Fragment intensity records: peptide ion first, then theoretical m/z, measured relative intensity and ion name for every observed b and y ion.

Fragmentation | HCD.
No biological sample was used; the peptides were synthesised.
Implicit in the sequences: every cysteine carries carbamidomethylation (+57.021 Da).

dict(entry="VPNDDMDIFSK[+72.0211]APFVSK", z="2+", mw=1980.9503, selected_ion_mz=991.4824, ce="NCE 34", peak_list=[
    (577.334, 100, "y5"),
    (1082.588, 33, "y9"),
    (234.145, 33, "y2"),
    (935.520, 28, "y8"),
    (648.372, 27, "y6"),
    (333.213, 24, "y3"),
    (147.113, 21, "y1"),
    (787.293, 19, "b7"),
    (197.128, 16, "b2"),
    (1310.699, 15, "y11"),
    (1195.672, 12, "y10"),
    (1441.740, 10, "y12"),
    (311.171, 10, "b3"),
    (941.948, 10, "y16^2+"),
    (848.488, 9, "y7"),
    (1134.477, 7, "b10"),
    (1047.445, 6, "b9"),
    (541.225, 6, "b5"),
    (426.198, 5, "b4"),
    (1556.766, 5, "y13"),
    (480.282, 5, "y4")
])

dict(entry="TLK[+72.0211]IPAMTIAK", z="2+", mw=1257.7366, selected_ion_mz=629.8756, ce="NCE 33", peak_list=[
    (731.412, 100, "y7"),
    (415.255, 45, "b3"),
    (844.496, 29, "y8"),
    (1044.612, 22, "y9"),
    (215.139, 9, "b2"),
    (432.282, 7, "y4"),
    (563.322, 5, "y5"),
    (331.234, 4, "y3"),
    (218.150, 4, "y2"),
    (634.359, 3, "y6"),
    (366.210, 3, "y7^2+"),
    (147.113, 3, "y1"),
    (528.339, 2, "b4"),
    (827.470, 1, "b7")
])

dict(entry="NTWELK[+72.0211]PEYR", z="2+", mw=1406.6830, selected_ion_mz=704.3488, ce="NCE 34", peak_list=[
    (564.278, 100, "y4"),
    (877.478, 71, "y6"),
    (1006.520, 67, "y7"),
    (764.394, 50, "y5"),
    (1192.600, 48, "y8"),
    (338.182, 36, "y2"),
    (216.098, 21, "b2"),
    (175.119, 20, "y1"),
    (402.177, 10, "b3"),
    (531.220, 9, "b4")
])

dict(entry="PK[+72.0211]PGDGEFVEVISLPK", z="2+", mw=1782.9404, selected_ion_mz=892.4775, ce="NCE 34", peak_list=[
    (298.176, 100, "b2"),
    (244.166, 59, "y2"),
    (1486.779, 55, "y14"),
    (1128.521, 13, "b10"),
    (743.893, 13, "y14^2+"),
    (444.282, 11, "y4"),
    (900.410, 11, "b8"),
    (147.113, 9, "y1"),
    (557.366, 9, "y5"),
    (1217.678, 8, "y11"),
    (500.243, 8, "b9^2+"),
    (785.477, 7, "y7"),
    (1389.726, 7, "y13"),
    (1227.589, 6, "b11"),
    (656.434, 6, "y6"),
    (999.478, 6, "b9"),
    (753.341, 5, "b7"),
    (564.764, 5, "b10^2+"),
    (357.250, 5, "y3"),
    (1031.614, 4, "y9"),
    (884.545, 4, "y8"),
    (567.277, 4, "b5"),
    (450.709, 4, "b8^2+"),
    (843.951, 4, "y15^2+"),
    (1340.673, 2, "b12"),
    (452.250, 2, "b4"),
    (1332.705, 2, "y12"),
    (614.298, 1, "b11^2+")
])